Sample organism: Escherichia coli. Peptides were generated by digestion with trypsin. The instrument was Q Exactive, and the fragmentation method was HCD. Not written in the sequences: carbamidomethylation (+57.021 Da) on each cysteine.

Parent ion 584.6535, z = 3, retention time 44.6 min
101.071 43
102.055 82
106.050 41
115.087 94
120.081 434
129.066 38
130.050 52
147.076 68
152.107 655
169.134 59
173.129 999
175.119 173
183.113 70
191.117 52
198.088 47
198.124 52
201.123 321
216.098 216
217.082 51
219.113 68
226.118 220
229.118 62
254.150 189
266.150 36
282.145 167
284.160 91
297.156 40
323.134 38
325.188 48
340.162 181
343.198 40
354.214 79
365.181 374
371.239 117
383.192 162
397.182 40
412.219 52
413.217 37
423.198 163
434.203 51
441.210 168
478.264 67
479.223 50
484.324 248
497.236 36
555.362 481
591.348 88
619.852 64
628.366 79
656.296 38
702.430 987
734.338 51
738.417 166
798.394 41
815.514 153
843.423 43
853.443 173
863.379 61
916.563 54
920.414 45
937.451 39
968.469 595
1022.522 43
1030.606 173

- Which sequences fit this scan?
  (pyro)-QAVTNPQNTLFAIK(cr)R
Posterior probability: 0.99

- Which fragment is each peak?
  VT-CO internal (173.129); y5 (702.430); y4 (555.362); imm F (120.081); b4-H2O (365.181); VT internal (201.123); y3 (484.324); PQ internal (226.118); TN internal (216.098); a3 (254.150); NPQ internal (340.162); y1 (175.119); y8 (1030.606); TNPQ internal (441.210); b3 (282.145); b4 (383.192); y6 (815.514); y2 (371.239); y10^2 (628.366); y2-NH3 (354.214); VT-H2O internal (183.113); FA internal (219.113); y10-NH3^2 (619.852); y7 (916.563); FA-CO internal (191.117); VTNP internal (412.219); PQ-CO internal (198.124); b5-H2O (479.223); TN-H2O internal (198.088); b9-NH3 (920.414); imm Q (101.071); b5 (497.236)

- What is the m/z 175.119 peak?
  The peak at m/z 175.119 is the ion y1, which here means the last residue (R), charge 1+.

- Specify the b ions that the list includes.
  b3, b4 and b5.

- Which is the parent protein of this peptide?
  Chaperone protein DnaK (dnaK, P0A6Z0), residues 57 to 71.